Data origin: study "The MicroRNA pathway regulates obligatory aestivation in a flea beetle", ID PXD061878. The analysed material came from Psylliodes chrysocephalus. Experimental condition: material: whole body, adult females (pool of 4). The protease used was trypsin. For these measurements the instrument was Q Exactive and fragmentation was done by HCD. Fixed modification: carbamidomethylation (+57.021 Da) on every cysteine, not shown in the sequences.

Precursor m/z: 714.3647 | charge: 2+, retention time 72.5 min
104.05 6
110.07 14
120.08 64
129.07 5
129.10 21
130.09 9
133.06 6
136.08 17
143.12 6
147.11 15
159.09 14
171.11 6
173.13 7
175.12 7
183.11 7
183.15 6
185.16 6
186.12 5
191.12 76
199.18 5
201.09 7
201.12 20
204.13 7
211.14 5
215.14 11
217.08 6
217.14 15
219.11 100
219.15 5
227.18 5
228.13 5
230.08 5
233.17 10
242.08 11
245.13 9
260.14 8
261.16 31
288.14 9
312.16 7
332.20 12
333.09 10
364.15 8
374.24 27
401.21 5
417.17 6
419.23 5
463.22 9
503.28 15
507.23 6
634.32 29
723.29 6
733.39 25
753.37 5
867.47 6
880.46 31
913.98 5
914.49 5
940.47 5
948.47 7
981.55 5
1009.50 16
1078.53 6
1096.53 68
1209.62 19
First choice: AFISEFVMEIGGK
Match probability: 99%
Modifications: none; Molecular formula: C66H102N14O19S; Calculated mass: 1426.7166 Da; Error: -1.3 ppm; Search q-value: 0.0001; Protein: Inter-alpha-trypsin inhibitor heavy chain H4-like (PSYICH_LOCUS13579, A0A9P0D302); Taxon: Psylliodes chrysocephalus; Observed mass: 1426.715 Da; Stretches of unproven order: A1-F2
Interpreted peaks:
104.05 6 Imm-M
110.07 14 n/a
120.08 64 Imm-F
129.07 5 n/a
129.10 21 y1-18
130.09 9 y1-17
133.06 6 n/a
136.08 17 n/a
143.12 6 int. IG-28
147.11 15 y1
159.09 14 n/a
171.11 6 int. IG
173.13 7 int. IS-28
175.12 7 n/a
183.11 7 int. IS-18
183.15 6 n/a
185.16 6 n/a
186.12 5 y2-18
191.12 76 a2
199.18 5 n/a
201.09 7 n/a
201.12 20 int. IS
204.13 7 y2
211.14 5 n/a
215.14 11 n/a
217.08 6 n/a
217.14 15 n/a
219.11 100 b2
219.15 5 n/a
227.18 5 n/a
228.13 5 int. IGG
230.08 5 n/a
233.17 10 n/a
242.08 11 n/a
245.13 9 n/a
260.14 8 n/a
261.16 31 y3
288.14 9 n/a
312.16 7 n/a
332.20 12 b3
333.09 10 n/a
364.15 8 int. SEF
374.24 27 y4
401.21 5 b4-18
417.17 6 n/a
419.23 5 b4
463.22 9 int. SEFV
503.28 15 y5
507.23 6 int. EFVM
634.32 29 y6
723.29 6 n/a
733.39 25 y7
753.37 5 n/a
867.47 6 n/a
880.46 31 y8
913.98 5 n/a
914.49 5 n/a
940.47 5 n/a
948.47 7 n/a
981.55 5 n/a
1009.50 16 y9
1078.53 6 y10-18
1096.53 68 y10
1209.62 19 y11